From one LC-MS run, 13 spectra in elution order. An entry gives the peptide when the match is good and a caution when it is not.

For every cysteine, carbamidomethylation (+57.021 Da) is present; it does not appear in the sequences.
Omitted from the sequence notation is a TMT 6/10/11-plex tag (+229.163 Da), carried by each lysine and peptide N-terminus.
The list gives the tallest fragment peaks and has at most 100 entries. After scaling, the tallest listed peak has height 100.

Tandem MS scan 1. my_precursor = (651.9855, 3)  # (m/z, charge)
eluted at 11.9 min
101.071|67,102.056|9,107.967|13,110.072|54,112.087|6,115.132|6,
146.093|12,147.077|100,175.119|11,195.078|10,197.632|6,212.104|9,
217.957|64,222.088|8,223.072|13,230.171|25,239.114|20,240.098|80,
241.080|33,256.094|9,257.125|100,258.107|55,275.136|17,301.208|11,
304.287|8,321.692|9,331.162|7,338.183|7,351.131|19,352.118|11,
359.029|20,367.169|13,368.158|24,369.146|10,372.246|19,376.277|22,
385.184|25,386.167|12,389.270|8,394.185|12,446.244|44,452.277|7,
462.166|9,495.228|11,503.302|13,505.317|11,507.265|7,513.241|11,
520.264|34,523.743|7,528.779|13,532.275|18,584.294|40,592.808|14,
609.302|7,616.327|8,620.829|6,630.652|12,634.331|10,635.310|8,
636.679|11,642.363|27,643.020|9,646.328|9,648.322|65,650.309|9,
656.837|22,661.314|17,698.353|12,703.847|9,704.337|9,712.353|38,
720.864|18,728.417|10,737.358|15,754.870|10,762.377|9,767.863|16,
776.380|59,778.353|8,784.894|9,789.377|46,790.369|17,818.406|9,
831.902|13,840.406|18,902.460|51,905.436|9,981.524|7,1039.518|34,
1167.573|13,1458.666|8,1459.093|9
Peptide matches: {"AACEQLHQQQQQQQ": "confident, 99%"}
Stretches of unproven order: none
Fragment matches:
101.071 Imm-Q
102.056 Imm-E
110.072 Imm-H
147.077 y1+
230.171 whole tag
257.125 y2-H2O+
258.107 y2-NH3+
275.136 y2+
301.208 b1+
372.246 b2+
385.184 y3-H2O+
386.167 y3-NH3+
394.185 int. HQQ
507.265 int. QLHQ
513.241 y4-H2O+
520.264 b7++
532.275 b3+
584.294 b8++
648.322 b9++
661.314 b4+
712.353 b10++
767.863 b11-NH3++
776.380 b11++
789.377 b5+
831.902 b12-NH3++
840.406 b12++
902.460 b6+
1039.518 b7+
1167.573 b8+

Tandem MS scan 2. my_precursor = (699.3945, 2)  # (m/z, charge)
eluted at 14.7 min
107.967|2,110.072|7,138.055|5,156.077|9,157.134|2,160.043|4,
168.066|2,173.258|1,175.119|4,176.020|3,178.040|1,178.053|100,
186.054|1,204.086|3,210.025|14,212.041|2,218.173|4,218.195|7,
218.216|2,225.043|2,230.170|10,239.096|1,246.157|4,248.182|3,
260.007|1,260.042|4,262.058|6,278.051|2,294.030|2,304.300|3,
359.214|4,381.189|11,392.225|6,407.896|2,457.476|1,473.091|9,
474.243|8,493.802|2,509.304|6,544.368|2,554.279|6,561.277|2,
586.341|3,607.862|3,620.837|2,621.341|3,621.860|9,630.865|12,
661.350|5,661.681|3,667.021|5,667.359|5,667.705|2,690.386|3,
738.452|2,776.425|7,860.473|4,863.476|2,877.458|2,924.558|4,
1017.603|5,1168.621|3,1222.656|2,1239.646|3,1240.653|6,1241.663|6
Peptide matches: {"EDSVKPGAH": "confident, 99%"}
Stretches of unproven order: P6-G7
Fragment matches:
110.072 Imm-H
156.077 y1+
230.170 whole tag
359.214 b1+
381.189 y4+
474.243 b2+
509.304 b5++
561.277 b3+
586.341 b7++
621.860 b8++
690.386 parent-H2O++
738.452 y5+
924.558 y7+
1017.603 b5+

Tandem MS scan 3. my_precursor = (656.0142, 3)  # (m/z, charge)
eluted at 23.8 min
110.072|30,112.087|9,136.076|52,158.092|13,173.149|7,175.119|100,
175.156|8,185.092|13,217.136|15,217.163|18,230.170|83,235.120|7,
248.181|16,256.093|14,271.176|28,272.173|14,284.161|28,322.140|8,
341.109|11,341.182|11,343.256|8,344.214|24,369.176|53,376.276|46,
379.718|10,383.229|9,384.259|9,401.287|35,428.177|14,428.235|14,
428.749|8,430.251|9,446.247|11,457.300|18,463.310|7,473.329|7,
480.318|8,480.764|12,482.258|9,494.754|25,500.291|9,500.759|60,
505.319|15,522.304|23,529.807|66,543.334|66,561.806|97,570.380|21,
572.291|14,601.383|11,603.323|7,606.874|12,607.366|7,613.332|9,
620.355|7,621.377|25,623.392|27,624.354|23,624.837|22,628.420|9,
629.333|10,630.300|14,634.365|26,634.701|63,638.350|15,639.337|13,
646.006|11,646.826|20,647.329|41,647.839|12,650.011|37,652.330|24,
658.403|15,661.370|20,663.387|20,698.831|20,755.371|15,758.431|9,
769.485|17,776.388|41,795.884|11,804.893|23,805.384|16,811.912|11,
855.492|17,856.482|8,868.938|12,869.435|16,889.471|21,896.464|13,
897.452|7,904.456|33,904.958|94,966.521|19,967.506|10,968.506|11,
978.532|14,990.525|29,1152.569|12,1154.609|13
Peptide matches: {"NIIHGSDSVESAEK with a sodium ion in place of a proton (+21.982 Da); the site is not settled": "probable, 90%"}
Fragment matches:
110.072 Imm-H
230.170 whole tag
344.214 b1+
376.276 y1+
446.247 y6++
457.300 b2+
480.764 y7-H2O++
494.754 b7++
505.319 y2+
570.380 b3+
630.300 y10++
650.011 parent-H2O+++
652.330 b10++
663.387 y4+
698.831 y11++
755.371 y12++
795.884 b13++
811.912 y13++
978.532 y7+

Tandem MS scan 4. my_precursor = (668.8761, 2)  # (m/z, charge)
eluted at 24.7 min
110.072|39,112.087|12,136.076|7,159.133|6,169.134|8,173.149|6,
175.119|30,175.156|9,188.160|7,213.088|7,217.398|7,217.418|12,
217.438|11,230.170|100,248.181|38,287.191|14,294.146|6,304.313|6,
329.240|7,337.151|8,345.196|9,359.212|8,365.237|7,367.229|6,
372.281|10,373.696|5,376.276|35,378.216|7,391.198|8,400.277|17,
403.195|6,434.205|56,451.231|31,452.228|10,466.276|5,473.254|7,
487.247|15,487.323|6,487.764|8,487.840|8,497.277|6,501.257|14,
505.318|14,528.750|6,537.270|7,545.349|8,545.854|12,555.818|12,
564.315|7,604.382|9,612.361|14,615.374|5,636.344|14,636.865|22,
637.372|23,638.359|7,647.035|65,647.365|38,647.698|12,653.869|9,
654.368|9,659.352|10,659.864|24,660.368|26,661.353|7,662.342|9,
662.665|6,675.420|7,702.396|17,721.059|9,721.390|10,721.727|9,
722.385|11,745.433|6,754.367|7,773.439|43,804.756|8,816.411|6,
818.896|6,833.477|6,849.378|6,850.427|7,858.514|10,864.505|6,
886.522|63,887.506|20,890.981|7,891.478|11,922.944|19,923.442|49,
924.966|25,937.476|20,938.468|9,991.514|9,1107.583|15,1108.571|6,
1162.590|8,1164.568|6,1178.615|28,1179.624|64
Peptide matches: {"GLSQSALP(ox)YR": "likely, 65%", "something unlisted": "unlikely, 35%"}
Fragment matches:
112.087 Imm-R-NH3
136.076 Imm-Y
175.119 y1+
230.170 whole tag
287.191 b1+
372.281 a2+
400.277 b2+
434.205 y3-NH3+
451.231 y3+
564.315 y4+
615.374 b4+
660.368 parent-NH3++
702.396 b5+
722.385 y6+
773.439 b6+
886.522 b7+
937.476 y8+

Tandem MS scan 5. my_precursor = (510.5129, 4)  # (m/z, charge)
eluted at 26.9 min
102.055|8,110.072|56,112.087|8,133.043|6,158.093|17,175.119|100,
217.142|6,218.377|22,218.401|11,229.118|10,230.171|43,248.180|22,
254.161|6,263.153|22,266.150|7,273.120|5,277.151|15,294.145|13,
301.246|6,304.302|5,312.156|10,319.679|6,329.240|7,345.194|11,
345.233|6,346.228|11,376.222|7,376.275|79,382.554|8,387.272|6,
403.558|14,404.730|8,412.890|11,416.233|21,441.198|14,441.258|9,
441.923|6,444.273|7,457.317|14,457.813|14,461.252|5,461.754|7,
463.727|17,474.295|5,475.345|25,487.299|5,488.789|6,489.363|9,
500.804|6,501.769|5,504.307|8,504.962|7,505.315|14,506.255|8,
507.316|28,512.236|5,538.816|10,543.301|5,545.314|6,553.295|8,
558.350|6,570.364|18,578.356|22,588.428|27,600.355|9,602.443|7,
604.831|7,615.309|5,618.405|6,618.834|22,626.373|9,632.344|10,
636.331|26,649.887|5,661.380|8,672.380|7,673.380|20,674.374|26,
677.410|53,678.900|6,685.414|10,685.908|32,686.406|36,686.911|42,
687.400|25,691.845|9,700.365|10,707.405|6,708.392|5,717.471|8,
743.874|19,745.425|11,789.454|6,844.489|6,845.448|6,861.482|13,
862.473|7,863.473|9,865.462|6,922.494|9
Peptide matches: {"DAHSQGEVVSCLEK with a sodium ion in place of a proton (+21.982 Da) (unlocalised)": "probable, 90%"}
Fragment matches:
102.055 Imm-E
110.072 Imm-H
133.043 Imm-C(cam)
230.171 whole tag
273.120 int. SQG
277.151 b3++
345.194 b1+
376.275 y1+
416.233 b2+
487.299 y2-H2O+
505.315 y2+
506.255 parent-NH3++++
553.295 b3+
618.405 y3+
636.331 y9++
691.845 y10-NH3++
700.365 y10++
743.874 y11++
865.462 y5+

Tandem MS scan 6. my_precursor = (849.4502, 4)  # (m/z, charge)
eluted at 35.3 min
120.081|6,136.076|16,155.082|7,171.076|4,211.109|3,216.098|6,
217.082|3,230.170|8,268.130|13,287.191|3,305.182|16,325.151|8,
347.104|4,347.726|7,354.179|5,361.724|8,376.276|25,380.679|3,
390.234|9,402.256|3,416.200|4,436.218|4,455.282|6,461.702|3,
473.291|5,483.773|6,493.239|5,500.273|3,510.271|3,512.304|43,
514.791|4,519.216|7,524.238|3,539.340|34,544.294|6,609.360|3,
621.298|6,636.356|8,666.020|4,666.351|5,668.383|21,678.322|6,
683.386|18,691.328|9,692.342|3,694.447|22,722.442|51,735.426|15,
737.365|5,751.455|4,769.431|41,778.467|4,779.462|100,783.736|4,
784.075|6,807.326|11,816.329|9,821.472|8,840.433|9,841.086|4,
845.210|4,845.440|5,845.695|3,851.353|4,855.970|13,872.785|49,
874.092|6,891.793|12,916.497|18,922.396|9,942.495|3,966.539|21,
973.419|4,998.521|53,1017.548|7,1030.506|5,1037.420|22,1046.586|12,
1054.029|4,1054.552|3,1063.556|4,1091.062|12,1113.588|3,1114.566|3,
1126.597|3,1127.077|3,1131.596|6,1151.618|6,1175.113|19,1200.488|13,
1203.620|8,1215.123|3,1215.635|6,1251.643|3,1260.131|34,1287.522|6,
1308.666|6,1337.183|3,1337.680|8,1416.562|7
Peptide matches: {"GPAGPIGPP(ox)GP(ox)AGQP(ox)GDKGEGGAP(ox)GLP(ox)GIAGPR": "unlikely, 30%", "something unlisted": "likely, 70%"}
Fragment matches:
155.082 int. GP
171.076 int. P(ox)G
211.109 int. PP(ox)
230.170 whole tag
268.130 int. GPP(ox)
287.191 b1+
325.151 int. GPP(ox)G
455.282 b3+
473.291 int. DK
483.773 y10++
512.304 b4+
609.360 b5+
666.351 y7-NH3+
683.386 y7+
694.447 a6+
722.442 b6+
779.462 b7+
783.736 y23+++
784.075 y23+++ isotope
840.433 y25+++
872.785 y26+++
891.793 y27+++
966.539 y10+
1046.586 b10+
1054.552 y20++
1113.588 b20-H2O++
1151.618 y13+
1175.113 y23++
1203.620 y24++
1215.123 b23++
1251.643 y25-NH3++
1260.131 y25++
1308.666 y26++
1337.183 y27++
1337.680 y15+

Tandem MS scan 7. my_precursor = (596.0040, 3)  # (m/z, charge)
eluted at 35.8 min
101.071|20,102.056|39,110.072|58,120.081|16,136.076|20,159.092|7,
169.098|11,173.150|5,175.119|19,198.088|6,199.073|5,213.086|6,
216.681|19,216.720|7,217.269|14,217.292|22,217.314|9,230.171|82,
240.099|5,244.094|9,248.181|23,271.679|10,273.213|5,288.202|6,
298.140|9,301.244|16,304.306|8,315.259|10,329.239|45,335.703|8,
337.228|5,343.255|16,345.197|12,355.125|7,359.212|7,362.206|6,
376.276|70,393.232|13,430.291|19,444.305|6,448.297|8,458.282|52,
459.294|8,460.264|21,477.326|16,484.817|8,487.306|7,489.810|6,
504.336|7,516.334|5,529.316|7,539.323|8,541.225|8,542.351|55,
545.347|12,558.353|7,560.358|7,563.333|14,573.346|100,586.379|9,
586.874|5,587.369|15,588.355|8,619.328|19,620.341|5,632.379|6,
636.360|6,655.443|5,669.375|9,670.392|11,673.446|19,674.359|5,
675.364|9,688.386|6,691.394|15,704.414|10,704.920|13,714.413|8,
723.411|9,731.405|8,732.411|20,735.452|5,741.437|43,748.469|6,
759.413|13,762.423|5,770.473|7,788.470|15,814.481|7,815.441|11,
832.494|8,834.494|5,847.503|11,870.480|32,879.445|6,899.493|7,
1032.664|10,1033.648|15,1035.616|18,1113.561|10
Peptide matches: {"ETLPAEQDLT(-h2o)TK": "probable, 85%", "something unlisted": "unlikely, 15%"}
Stretches of unproven order: none
Fragment matches:
101.071 Imm-Q
102.056 Imm-E
230.171 whole tag
271.679 y3-H2O++
298.140 int. PAE
337.228 y4++
359.212 b1+
376.276 y1+
460.264 b2+
477.326 y2+
541.225 int. PAEQD
542.351 y3-H2O+
545.347 a3+
560.358 y3+
573.346 b3+
655.443 y4-H2O+
670.392 b4+
673.446 y4+
714.413 y11++
723.411 b5-H2O+
741.437 b5+
770.473 y5-H2O+
788.470 y5+
870.480 b6+
899.493 y6-NH3+
1113.561 b8+

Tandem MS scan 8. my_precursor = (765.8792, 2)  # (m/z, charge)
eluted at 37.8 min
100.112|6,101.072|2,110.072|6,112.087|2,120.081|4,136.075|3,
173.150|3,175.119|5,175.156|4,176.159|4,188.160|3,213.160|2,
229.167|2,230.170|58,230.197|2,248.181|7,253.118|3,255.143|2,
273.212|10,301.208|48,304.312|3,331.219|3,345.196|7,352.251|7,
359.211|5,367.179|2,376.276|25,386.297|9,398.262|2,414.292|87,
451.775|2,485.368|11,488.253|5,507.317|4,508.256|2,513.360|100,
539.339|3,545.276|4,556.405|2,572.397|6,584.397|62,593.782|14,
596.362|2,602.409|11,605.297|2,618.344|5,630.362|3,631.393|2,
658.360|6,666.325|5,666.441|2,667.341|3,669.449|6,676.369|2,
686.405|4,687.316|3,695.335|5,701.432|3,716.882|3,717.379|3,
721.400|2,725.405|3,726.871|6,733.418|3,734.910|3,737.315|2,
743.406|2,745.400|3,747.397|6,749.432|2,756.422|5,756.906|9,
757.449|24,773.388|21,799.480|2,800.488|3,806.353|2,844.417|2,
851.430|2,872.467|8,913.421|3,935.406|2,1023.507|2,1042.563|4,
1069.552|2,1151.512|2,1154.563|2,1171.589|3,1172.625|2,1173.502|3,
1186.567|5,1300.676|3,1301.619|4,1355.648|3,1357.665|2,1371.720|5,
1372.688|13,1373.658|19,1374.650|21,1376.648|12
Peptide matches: no peptide assigned

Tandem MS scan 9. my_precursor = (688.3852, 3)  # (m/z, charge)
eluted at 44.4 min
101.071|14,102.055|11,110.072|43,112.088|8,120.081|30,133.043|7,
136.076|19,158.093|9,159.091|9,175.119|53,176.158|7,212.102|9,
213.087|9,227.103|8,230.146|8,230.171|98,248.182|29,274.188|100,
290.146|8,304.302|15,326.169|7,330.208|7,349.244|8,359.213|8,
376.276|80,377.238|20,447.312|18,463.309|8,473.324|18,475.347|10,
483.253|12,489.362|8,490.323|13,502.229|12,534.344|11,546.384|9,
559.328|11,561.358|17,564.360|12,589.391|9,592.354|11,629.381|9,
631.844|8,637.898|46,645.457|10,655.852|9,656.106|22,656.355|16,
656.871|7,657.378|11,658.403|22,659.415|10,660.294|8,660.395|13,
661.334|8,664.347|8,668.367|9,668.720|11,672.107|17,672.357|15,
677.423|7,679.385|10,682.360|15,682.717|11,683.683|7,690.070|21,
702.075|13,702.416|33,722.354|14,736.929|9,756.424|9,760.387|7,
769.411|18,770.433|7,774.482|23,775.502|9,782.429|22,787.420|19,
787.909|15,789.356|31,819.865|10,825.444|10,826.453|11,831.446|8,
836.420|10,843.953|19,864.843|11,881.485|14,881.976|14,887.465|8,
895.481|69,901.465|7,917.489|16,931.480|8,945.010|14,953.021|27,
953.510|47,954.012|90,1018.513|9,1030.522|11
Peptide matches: {"FLAQLKDECPEVR": "confident, 99%"}
Stretches of unproven order: Q4-D7, P10-E11
Fragment matches:
101.071 Imm-Q
102.055 Imm-E
112.088 Imm-R-NH3
120.081 Imm-F
133.043 Imm-C(cam)
158.093 y1-NH3+
175.119 y1+
230.171 whole tag
274.188 y2+
326.169 int. PEV
349.244 a1+
377.238 b1+
483.253 y4-NH3+
490.323 b2+
561.358 b3+
629.381 b7-NH3++
637.898 b7++
682.717 parent-NH3+++
702.416 b8++
782.429 b9++
787.420 y11++
789.356 y6+
843.953 y12++
895.481 b11++
945.010 b12++

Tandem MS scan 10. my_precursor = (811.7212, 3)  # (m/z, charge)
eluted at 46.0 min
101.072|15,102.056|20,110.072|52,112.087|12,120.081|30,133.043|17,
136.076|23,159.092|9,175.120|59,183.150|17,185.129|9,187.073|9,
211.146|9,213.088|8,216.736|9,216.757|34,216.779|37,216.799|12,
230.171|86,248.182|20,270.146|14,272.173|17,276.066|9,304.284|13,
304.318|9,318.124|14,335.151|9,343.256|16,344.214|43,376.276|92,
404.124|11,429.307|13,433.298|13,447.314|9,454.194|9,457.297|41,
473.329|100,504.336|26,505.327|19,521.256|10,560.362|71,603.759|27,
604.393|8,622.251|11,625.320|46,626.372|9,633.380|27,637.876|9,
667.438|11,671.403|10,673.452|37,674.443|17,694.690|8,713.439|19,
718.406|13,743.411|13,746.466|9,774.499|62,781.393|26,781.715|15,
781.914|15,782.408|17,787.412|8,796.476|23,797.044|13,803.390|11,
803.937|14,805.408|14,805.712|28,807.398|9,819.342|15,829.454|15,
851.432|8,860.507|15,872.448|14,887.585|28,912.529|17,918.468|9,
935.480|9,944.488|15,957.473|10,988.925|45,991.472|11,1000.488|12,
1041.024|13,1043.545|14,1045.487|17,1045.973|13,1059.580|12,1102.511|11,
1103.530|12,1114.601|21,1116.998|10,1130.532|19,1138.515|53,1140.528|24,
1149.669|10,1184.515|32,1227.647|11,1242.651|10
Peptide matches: {"NLPIENTTDCLSTMASVCR with a sodium ion in place of a proton (+21.982 Da) (unlocalised)": "possible, 40%", "something unlisted": "possible, 60%"}
Fragment matches:
102.056 Imm-E
112.087 Imm-R-NH3
133.043 Imm-C(cam)
175.120 y1+
230.171 whole tag
318.124 y2-NH3+
335.151 y2+
344.214 b1+
429.307 a2+
457.297 b2+
521.256 y4+
667.438 b4+
796.476 b5+
805.712 parent-H2O+++
819.342 y14++
988.925 y17++
1045.487 y18++
1184.515 y10+

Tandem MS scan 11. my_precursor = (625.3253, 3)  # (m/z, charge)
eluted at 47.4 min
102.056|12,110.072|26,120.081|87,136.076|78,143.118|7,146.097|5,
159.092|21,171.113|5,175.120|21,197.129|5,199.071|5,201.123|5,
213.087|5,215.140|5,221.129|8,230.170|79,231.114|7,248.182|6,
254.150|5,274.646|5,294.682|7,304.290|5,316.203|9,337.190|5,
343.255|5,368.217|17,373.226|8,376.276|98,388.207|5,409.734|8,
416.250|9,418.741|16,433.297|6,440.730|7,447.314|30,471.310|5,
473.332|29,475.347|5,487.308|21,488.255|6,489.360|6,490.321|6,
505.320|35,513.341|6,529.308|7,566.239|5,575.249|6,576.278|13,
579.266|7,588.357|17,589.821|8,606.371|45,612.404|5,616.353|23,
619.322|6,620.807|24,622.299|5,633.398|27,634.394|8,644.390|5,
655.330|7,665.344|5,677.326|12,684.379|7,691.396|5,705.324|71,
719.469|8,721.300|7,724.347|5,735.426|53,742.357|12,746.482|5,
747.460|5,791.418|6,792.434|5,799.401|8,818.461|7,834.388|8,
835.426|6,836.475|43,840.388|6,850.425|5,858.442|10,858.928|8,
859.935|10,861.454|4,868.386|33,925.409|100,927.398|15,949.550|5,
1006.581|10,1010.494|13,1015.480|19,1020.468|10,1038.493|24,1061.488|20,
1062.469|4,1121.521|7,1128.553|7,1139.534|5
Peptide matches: unidentified

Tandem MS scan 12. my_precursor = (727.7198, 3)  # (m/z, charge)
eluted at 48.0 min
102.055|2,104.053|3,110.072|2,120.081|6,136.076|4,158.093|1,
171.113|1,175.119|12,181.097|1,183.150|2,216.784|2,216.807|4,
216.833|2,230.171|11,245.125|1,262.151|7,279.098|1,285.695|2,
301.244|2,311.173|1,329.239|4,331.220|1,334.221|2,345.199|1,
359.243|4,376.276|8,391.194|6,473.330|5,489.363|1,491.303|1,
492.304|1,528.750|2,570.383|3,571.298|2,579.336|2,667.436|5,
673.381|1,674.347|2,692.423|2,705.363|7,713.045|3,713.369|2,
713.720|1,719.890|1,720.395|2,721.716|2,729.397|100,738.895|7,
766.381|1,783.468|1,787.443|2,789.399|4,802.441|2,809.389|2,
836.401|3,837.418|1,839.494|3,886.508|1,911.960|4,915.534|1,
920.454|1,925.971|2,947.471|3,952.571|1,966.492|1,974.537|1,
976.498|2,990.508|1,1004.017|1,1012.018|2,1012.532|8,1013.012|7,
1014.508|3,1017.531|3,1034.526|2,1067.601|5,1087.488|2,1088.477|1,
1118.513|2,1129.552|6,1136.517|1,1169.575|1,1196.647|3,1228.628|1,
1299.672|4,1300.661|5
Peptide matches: no reliable match

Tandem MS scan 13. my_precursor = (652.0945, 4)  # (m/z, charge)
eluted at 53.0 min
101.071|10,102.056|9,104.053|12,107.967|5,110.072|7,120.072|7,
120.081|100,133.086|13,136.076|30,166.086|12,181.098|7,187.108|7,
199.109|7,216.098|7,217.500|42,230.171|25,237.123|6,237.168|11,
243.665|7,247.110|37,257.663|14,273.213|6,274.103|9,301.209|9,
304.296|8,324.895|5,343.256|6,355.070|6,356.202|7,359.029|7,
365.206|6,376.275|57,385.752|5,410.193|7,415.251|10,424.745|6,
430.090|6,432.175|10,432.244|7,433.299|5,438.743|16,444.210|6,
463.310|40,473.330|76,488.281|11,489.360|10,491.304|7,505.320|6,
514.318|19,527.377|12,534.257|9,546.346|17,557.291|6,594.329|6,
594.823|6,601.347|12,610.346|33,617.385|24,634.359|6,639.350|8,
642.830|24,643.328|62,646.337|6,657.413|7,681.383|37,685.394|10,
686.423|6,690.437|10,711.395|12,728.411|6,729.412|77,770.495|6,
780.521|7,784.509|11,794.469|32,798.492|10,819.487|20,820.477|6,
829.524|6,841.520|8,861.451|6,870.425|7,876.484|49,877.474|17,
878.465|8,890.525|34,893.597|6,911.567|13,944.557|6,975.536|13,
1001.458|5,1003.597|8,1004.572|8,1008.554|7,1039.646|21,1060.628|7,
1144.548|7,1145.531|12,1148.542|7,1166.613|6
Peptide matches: {"NAVSQFVSSMSASADVLAM(ox)SK at M+1": "confident, 99%"}
Stretches of unproven order: N1-A2, S8-A12, S13-A14, D15-V16
Fragment matches:
101.071 Imm-Q
104.053 Imm-M
120.081 Imm-F
230.171 whole tag
274.103 int. SAD
376.275 y1+
415.251 b2+
463.310 y2+
514.318 b3+
546.346 y3-CH4SO+
601.347 b4+
610.346 y3+
617.385 y4-CH4SO+
681.383 y4+
711.395 b5-H2O+
729.412 b5+
794.469 y5+
876.484 b6+
944.557 y7-CH4SO+
975.536 b7+
1008.554 y7+
1166.613 y9+

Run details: Organism(s): Rattus norvegicus. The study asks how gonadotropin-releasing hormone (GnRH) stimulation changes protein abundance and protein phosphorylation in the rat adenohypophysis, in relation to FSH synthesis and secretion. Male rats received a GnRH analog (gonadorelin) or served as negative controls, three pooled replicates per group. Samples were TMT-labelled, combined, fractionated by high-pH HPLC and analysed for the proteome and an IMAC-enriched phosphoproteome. Recorded for this sample: material: adenohypophysis; multiplexed conditions: negative control and GnRH (gonadorelin) treated. Proteins were digested with trypsin. Measured on Q Exactive HF (HCD).